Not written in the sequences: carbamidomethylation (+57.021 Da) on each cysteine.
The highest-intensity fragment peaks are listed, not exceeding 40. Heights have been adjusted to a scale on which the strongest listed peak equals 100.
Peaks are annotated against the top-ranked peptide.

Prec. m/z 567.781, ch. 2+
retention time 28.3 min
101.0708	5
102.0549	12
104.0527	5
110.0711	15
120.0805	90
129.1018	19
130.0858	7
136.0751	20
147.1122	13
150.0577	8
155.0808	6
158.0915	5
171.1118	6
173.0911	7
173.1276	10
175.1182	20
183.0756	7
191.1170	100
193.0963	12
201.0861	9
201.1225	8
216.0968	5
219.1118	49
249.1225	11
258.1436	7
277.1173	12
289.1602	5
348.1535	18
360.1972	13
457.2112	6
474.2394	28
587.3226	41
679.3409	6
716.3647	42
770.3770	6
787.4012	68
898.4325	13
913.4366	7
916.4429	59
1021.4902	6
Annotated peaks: 175.12 -> y1 +R | 289.16 -> y2 +N | 360.20 -> y3 +A | 474.24 -> y4 +N | 587.32 -> y5 +L | 716.36 -> y6 +E | 787.40 -> y7 +A | 916.44 -> y8 +E | 219.11 -> b2 +AF | 348.15 -> b3 +E | 158.09 -> y1-NH3 | 457.21 -> y4-NH3 | 770.38 -> y7-NH3 | 898.43 -> y8-H2O | 191.12 -> a2 | 173.09 -> internal EA-CO | 183.08 -> internal EA-H2O | 201.09 -> internal EA | 249.12 -> internal FE-CO | 277.12 -> internal FE | 102.05 -> Imm-E | 120.08 -> Imm-F
Best hit: AFEAELNANR (prob. 99%)
Modifications: none; Formula: C48H75N15O17; Theoretical neutral mass: 1133.5465 Da; Intensity explained: 79%; Bond coverage: 8 of 9; Measured neutral mass: 1133.547 Da; Termini: one end was not made by the enzyme; Order taken from the database: A1-F2

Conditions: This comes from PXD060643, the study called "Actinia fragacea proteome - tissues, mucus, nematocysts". The specimen is from Actinia fragacea. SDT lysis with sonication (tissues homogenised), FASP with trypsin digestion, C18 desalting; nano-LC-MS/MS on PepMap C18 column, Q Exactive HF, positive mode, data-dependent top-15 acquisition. Recorded for this sample: extract: SDT buffer protein extract, trypsin digest. The peptides come from proteins digested with trypsin. Measurements were performed with Q Exactive HF as the instrument.